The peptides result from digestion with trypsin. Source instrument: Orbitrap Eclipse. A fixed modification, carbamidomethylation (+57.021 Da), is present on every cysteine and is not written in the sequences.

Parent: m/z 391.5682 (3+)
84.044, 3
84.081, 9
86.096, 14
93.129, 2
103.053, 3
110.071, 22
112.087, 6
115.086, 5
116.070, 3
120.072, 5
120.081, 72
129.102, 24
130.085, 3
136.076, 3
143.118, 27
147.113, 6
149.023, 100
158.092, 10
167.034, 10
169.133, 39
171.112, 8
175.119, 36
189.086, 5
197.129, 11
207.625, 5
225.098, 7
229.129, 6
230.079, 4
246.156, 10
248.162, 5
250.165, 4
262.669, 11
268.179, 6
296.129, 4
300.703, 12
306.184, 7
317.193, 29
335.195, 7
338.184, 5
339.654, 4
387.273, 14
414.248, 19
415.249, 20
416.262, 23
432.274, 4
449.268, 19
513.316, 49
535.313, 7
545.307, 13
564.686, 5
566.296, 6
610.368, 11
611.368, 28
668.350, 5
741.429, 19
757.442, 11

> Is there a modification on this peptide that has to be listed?
No modifications to list.

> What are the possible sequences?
{"FKRPVEVAAR": "almost certain"}

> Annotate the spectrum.
175.119 (y1); 246.156 (y2); 317.193 (y3); 416.262 (y4); 545.307 (y5); 741.429 (y7); 449.268 (y8^2); 513.316 (y9^2); 432.274 (b3); 757.442 (b6); 158.092 (y1-NH3); 229.129 (y2-NH3); 415.249 (b3-NH3); 611.368 (b5-NH3); 306.184 (b5-NH3^2); 143.118 (int. VA-CO); 169.133 (int. PV-CO); 171.112 (int. VA); 197.129 (int. PV); 84.044 (immonium E-H2O); 84.081 (immonium K-NH3); 112.087 (immonium R-NH3); 120.081 (immonium F)

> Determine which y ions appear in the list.
y1, y2, y3, y4, y5, y7, y8 and y9.

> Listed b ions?
b3 and b6.